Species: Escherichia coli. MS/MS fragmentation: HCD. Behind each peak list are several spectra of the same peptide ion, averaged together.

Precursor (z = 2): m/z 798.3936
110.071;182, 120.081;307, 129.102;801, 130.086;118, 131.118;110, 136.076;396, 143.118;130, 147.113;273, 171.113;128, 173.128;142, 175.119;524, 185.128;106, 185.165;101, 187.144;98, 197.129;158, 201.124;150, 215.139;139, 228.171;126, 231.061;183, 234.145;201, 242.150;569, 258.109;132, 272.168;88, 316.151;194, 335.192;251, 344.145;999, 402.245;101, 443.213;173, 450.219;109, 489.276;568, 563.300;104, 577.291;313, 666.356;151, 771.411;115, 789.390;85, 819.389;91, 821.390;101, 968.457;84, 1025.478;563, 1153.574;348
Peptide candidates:
1. DDLVKGFEELDTSK - 0.99
Chemical formula: C69H110N16O27
Calculated monoisotopic mass: 1594.7726 Da
Source protein: 2-dehydro-3-deoxyphosphooctonate aldolase (kdsA, P0A715)
Location: 271-284
Residues the ladder does not order: none
Annotation: 120.081 (imm(F)); 129.102 (y1-H2O); 130.086 (y1-NH3); 147.113 (y1); 228.171 (int(VK)); 231.061 (b2); 234.145 (y2); 316.151 (a3); 335.192 (y3); 344.145 (b3); 443.213 (b4); 450.219 (y4); 563.300 (y5); 577.291 (y10 2+); 789.390 (p-H2O 2+); 821.390 (y7); 968.457 (y8); 1025.478 (y9); 1153.574 (y10)